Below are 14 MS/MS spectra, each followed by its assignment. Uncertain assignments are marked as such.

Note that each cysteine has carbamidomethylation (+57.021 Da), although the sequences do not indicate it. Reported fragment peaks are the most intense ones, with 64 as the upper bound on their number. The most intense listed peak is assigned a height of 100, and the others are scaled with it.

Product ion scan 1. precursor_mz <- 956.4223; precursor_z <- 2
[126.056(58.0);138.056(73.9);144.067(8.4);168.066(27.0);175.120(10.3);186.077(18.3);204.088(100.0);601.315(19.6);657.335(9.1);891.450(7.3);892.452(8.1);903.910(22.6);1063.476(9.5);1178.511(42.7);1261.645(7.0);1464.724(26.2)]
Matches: no reliable match

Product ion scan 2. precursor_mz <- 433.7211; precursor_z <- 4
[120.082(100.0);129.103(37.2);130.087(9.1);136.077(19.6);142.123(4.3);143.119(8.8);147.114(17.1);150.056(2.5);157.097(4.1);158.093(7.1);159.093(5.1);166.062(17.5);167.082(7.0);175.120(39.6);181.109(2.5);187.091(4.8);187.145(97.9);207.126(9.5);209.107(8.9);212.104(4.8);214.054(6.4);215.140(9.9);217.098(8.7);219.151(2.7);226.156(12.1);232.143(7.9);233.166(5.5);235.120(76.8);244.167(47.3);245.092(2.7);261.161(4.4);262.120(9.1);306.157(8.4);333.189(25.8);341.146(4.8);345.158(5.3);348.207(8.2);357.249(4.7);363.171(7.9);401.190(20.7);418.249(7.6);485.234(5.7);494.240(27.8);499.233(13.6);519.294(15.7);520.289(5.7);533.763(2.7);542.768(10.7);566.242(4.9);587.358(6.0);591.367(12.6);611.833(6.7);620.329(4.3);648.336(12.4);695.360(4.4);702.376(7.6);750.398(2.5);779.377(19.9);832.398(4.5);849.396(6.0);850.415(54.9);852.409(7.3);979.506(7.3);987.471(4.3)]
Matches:
  FNTM(+15.99)PNEYKPHIPK	95%
Fragment ions: y1 = 147.11, y2 = 244.17, y3 = 357.25, y5 = 591.37, y10^2 = 611.83, b2 = 262.12, b3 = 363.17, y1-H2O = 129.10, y1-NH3 = 130.09, y2-H2O = 226.16, b2-NH3 = 245.09, b3-H2O = 345.16, int. PNE = 341.15, int. PHI = 348.21, immonium F = 120.08, immonium Y = 136.08

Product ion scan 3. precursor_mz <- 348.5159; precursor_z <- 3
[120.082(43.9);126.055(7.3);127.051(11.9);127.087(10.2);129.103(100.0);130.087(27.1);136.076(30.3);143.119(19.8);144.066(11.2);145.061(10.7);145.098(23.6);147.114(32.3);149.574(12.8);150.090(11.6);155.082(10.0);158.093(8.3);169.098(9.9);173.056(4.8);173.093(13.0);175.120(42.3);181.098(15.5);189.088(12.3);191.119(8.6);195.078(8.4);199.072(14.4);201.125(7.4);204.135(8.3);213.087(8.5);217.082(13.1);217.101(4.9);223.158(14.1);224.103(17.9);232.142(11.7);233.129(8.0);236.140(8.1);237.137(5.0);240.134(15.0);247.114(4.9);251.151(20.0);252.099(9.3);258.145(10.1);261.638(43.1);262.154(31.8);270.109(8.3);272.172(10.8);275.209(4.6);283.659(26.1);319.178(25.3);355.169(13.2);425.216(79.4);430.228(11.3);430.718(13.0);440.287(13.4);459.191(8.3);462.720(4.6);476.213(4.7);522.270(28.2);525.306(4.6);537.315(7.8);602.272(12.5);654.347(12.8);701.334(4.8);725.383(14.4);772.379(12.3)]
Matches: unidentified

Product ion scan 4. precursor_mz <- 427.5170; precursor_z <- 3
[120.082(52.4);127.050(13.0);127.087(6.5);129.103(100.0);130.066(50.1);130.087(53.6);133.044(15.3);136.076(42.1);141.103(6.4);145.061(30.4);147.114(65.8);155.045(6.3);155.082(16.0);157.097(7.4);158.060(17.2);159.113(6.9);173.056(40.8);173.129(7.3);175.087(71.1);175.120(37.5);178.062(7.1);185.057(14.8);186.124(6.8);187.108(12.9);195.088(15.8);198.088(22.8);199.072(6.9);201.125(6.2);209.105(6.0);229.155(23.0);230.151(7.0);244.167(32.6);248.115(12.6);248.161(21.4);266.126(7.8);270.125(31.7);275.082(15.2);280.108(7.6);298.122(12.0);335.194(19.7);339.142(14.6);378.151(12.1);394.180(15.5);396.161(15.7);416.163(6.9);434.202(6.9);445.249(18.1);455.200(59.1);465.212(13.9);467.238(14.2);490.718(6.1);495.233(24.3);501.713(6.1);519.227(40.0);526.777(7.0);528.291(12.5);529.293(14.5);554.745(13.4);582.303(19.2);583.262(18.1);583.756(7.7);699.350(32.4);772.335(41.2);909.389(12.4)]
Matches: no confident match

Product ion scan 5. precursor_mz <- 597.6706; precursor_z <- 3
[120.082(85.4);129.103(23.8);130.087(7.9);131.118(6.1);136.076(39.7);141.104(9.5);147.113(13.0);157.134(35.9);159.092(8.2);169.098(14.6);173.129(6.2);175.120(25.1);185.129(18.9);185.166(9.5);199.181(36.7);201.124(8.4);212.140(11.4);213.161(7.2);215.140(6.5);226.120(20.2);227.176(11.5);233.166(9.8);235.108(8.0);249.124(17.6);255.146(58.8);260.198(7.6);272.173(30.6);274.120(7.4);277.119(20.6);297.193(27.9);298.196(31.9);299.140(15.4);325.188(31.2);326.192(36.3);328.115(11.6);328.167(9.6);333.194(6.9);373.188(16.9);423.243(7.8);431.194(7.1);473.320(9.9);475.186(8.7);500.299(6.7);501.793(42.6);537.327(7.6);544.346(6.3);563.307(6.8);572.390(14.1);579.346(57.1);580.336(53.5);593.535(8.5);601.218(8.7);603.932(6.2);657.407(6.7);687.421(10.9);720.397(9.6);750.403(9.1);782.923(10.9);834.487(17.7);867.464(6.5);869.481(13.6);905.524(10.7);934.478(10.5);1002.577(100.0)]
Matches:
  LLFSDLDKDSIANVLK	50%
Fragment ions: y1 = 147.11, y2 = 260.20, y5 = 544.35, y14^2 = 782.92, b2 = 227.18, y1-H2O = 129.10, y1-NH3 = 130.09, a2 = 199.18, immonium F = 120.08

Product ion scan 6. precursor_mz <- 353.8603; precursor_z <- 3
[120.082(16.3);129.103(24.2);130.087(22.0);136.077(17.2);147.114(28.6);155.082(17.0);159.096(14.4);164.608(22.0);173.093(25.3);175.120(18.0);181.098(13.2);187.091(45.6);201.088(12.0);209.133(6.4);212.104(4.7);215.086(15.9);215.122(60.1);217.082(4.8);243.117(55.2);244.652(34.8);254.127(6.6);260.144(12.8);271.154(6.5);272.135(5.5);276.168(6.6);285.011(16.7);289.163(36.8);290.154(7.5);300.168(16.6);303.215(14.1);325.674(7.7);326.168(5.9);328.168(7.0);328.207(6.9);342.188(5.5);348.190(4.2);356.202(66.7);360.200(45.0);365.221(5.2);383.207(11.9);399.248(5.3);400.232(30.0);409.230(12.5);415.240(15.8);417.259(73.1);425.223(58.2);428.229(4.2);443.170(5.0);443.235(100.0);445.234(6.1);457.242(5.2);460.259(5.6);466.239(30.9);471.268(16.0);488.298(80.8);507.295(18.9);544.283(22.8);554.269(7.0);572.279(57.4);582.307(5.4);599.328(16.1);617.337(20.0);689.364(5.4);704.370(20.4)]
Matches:
  KDQEAANKR	50%
Fragment ions: y1 = 175.12, y2 = 303.22, y3 = 417.26, y3^2 = 209.13, y4 = 488.30, y4^2 = 244.65, y8^2 = 466.24, y3-H2O = 399.25, y3-NH3 = 400.23, y4-NH3 = 471.27

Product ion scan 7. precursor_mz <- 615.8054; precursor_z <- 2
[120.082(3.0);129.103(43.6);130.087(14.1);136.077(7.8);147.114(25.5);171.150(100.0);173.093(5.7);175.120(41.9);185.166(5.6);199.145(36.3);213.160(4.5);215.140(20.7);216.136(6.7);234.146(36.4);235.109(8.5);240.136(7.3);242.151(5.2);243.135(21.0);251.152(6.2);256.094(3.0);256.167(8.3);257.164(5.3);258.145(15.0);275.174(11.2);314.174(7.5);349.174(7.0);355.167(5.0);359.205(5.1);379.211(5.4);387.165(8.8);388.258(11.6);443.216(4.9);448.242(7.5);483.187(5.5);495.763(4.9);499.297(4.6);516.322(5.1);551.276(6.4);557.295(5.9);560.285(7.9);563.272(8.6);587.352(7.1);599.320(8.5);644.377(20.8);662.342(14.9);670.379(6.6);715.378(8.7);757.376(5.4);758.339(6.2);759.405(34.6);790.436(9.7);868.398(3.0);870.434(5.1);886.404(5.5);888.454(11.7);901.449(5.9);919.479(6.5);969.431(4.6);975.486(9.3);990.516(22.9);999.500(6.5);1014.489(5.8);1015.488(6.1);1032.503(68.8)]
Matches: unassigned

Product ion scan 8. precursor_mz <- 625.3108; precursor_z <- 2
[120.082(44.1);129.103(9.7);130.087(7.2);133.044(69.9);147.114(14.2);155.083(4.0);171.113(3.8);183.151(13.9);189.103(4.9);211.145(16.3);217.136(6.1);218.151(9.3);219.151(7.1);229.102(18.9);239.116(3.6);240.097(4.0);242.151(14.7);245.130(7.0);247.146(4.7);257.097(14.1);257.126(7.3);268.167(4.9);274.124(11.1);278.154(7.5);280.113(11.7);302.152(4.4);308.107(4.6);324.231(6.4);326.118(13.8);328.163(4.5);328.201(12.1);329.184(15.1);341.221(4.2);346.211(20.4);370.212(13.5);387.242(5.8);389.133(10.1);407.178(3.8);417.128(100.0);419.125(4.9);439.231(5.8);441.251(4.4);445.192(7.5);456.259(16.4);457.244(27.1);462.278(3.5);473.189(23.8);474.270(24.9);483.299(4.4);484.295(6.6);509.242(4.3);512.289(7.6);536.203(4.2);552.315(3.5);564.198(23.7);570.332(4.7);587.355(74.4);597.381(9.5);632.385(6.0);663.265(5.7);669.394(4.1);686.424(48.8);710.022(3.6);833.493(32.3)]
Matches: unassigned

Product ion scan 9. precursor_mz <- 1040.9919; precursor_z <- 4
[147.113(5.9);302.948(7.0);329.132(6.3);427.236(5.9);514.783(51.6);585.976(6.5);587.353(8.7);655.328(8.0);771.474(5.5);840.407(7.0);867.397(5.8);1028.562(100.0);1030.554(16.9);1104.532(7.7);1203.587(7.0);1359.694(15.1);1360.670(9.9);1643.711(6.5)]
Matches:
  DATGSLNDFNGGDAM(+15.99)NSDELLIHECDVLIPCALGGVLNK	60%
Fragment ions: y1 = 147.11, y6 = 587.35, y8 = 771.47, y10 = 1028.56, y10^2 = 514.78

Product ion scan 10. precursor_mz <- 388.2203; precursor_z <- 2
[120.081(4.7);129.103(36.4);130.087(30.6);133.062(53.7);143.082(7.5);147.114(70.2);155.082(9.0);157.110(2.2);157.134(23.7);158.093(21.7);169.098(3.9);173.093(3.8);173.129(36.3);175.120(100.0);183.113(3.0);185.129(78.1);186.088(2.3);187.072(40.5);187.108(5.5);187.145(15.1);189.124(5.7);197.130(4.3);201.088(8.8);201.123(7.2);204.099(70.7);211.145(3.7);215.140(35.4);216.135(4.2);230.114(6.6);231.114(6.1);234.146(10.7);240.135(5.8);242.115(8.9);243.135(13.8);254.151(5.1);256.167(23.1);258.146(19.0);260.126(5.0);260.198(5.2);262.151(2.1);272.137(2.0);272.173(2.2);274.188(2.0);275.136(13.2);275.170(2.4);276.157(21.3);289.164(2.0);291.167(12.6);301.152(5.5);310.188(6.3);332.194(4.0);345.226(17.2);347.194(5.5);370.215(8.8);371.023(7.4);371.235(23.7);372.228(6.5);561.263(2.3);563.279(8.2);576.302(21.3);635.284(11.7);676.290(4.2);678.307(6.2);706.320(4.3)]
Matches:
  KAATQEK	55%
  KDGKAEK	15%
Another sequence also explains some of the peaks.
Fragment ions for the first candidate: y1 = 147.11, y2 = 276.16, y5 = 576.30, b4 = 372.23, y1-H2O = 129.10, y1-NH3 = 130.09, y2-H2O = 258.15, b2-NH3 = 183.11, b3-NH3 = 254.15

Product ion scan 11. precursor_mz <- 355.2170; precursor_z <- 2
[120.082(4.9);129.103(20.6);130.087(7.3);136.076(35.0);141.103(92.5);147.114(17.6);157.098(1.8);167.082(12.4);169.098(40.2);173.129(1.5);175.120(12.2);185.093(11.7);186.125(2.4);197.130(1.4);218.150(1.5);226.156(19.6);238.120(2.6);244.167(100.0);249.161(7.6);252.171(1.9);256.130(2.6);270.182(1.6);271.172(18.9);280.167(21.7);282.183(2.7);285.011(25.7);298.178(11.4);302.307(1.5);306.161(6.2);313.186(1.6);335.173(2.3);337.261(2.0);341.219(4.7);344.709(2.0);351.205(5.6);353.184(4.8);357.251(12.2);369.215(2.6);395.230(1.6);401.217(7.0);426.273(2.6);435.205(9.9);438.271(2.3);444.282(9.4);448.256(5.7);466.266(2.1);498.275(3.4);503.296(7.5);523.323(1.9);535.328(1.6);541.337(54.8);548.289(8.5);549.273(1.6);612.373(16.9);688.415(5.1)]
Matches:
  PAPSLPK	90%
Fragment ions: y1 = 147.11, y2 = 244.17, y3 = 357.25, y4 = 444.28, y5 = 541.34, y5^2 = 271.17, y6 = 612.37, b2 = 169.10, b4 = 353.18, b5 = 466.27, y1-H2O = 129.10, y1-NH3 = 130.09, y2-H2O = 226.16, y4-H2O = 426.27, y5-H2O = 523.32, y6-NH3^2 = 298.18, b4-H2O = 335.17, b5-H2O = 448.26, a2 = 141.10, a5 = 438.27, int. PS-CO = 157.10, int. PS-H2O = 167.08, int. PS = 185.09, int. APS-H2O = 238.12, int. APS = 256.13, int. APSL = 369.22, int. PSLP = 395.23

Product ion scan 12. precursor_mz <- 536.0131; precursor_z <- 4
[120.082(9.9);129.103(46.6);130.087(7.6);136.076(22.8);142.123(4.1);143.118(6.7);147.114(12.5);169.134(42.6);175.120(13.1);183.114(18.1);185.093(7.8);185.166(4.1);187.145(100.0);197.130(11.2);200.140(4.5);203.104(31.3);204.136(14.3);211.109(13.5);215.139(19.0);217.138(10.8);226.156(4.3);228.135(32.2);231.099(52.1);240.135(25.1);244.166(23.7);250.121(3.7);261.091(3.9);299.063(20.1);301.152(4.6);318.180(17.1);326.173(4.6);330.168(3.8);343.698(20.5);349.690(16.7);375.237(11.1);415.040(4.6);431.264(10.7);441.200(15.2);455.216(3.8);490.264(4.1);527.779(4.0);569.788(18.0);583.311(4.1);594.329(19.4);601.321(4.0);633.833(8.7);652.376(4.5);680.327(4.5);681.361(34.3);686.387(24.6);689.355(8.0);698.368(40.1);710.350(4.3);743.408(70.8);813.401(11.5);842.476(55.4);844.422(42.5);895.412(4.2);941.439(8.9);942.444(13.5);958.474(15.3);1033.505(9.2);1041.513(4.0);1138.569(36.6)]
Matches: unidentified

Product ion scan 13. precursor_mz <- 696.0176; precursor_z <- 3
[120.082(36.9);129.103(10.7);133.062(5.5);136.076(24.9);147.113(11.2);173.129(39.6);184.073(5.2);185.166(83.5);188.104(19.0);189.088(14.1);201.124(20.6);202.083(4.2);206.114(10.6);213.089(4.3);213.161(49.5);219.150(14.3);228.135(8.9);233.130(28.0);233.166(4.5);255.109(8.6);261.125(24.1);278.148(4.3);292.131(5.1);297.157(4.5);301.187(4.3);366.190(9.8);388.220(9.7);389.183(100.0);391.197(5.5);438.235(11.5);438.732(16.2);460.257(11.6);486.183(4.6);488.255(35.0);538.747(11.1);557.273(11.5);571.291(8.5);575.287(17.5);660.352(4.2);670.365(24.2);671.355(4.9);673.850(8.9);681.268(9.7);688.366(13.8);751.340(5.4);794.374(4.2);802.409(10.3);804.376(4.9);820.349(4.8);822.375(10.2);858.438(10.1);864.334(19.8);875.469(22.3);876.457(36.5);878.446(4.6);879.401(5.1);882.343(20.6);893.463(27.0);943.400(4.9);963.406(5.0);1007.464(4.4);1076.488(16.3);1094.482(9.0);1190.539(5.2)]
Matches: none found

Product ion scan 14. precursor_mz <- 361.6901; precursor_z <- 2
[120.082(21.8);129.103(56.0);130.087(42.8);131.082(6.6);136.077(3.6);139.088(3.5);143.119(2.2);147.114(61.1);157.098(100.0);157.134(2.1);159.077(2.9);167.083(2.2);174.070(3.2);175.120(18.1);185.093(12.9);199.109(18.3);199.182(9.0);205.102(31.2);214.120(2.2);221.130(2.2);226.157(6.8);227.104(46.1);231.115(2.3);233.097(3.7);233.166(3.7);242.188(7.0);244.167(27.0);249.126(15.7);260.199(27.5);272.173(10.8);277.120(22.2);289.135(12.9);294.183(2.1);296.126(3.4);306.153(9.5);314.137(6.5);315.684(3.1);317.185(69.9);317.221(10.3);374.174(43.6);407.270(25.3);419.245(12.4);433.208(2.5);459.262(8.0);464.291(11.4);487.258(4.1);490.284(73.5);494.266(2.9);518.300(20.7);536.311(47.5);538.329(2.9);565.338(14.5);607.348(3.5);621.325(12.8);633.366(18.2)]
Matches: no reliable match

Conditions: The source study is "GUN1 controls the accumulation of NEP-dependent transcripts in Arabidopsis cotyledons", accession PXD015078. Derived from Arabidopsis thaliana. Soluble proteins from ground 6 DAS seedlings in HEPES buffer, short SDS-PAGE, in-gel trypsin digestion; nanoLC on a 40 cm C18 column, 60 min gradient, Q Exactive HF DDA (top 30). The proteins had been digested by trypsin.